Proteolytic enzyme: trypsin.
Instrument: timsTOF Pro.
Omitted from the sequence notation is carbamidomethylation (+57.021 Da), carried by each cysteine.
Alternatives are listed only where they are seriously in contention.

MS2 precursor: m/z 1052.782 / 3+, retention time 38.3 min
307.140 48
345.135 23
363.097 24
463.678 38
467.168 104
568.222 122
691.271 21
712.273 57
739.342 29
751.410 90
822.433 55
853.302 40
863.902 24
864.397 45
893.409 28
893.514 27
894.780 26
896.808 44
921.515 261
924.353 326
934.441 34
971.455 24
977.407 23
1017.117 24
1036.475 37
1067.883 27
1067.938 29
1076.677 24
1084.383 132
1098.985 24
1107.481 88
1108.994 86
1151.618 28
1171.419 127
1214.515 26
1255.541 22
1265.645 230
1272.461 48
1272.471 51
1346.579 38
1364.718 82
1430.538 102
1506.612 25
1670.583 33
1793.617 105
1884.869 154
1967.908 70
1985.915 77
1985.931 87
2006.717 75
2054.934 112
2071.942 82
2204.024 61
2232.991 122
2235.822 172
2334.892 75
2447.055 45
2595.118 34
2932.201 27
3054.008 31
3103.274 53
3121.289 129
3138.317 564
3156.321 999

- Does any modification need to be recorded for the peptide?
  None.

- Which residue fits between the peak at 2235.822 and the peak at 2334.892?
  The distance between the peaks is 99.070, which fits the residue mass of valine (V), 99.068.

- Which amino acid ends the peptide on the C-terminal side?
  The residue is lysine (K).

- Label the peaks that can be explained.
  307.140 (y2 +CK) | 467.168 (y3 +C) | 568.222 (y4 +T) | 712.273 (y6 +GS) | 924.353 (y8 +PD) | 1084.383 (y9 +C) | 1171.419 (y10 +S) | 1272.461 (y11 +T) | 1430.538 (y13 +GT) | 853.302 (y15 2+ +CD) | 896.808 (y16 2+ +S) | 2006.717 (y18 +DV) | 1067.883 (y19 2+ +Q) | 2235.822 (y20 +T) | 2334.892 (y21 +V) | 751.410 (b7) | 822.433 (b8 +A) | 921.515 (b9 +V) | 1265.645 (b12 +TQD) | 1364.718 (b13 +V) | 863.902 (b16 2+ +SCD) | 1884.869 (b18 +GT) | 1985.931 (b19 +T) | 2232.991 (b21 +SC) | 934.441 (b18-NH3 2+) | 1967.908 (b19-H2O) | 2054.934 (b20-H2O) | 1214.515 (b23-NH3 2+) | 893.514 (a9) | 3156.321 (p) | 363.097 (int. SCD) | 864.397 (b16 2+ isotope)

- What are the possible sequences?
  LISSHNVAVTQDVSCDGTTSCPDGSTCCK
Match confidence: firm, 99%

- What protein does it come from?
  Prestalk protein-like (LOC109052729, A0A9Q9W5R0, Cyprinus carpio), residues 619 to 647; number of other genes with the same peptide: 4.